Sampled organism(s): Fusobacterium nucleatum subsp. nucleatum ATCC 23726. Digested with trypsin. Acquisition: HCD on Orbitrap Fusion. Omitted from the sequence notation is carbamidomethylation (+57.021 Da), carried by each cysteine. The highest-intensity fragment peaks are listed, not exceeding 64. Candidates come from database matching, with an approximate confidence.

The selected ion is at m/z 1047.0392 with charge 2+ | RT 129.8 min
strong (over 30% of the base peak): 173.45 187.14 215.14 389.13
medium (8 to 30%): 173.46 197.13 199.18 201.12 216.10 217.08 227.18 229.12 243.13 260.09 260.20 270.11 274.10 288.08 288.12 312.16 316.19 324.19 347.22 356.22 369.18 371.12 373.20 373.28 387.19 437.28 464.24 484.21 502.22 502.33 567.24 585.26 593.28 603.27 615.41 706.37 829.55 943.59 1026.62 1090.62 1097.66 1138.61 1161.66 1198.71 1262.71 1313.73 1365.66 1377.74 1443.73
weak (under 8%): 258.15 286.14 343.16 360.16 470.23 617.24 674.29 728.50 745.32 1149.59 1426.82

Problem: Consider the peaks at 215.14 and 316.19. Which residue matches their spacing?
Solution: Gap 101.05: threonine (T), residue mass 101.05.

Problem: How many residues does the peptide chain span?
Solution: The peptide is 19 residues long.

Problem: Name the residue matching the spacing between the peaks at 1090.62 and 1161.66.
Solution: Between the peaks lies a gap of 71.04, matching alanine (A), for which the residue mass is 71.04.

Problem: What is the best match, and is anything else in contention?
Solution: TLTDGDIDTAM(+15.99)NTILELIK
Match confidence: 0.99

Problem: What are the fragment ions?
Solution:
- a2+, 187.14
- internal TDGD, 389.13
- b2+, 215.14
- y5+, 615.41
- b6-H2O+, 585.26
- y4+, 502.33
- b6+, 603.27
- y12-CH4SO+, 1313.73
- y12+, 1377.74
- internal ILE, 356.22
- y2+, 260.20
- y10-CH4SO+, 1097.66
- y3+, 373.28
- y9-CH4SO+, 1026.62
- internal DGD, 288.08
- internal TDG, 274.10
- y11-CH4SO+, 1198.71
- y8+, 943.59
- y11+, 1262.71
- y7+, 829.55
- b3+, 316.19
- y10+, 1161.66
- b2-H2O+, 197.13
- y9+, 1090.62
- y6+, 728.50
- internal GDI, 286.14
- b5-H2O+, 470.23
- y13-CH4SO+, 1426.82
Likely interfering peptide: DATVLEVTDGCLLIETSEK (2+), giving b3+ 288.12, b4+ 387.19, y4+ 464.24, y5+ 593.28, y6+ 706.37, y10+ 1149.59, y12+ 1365.66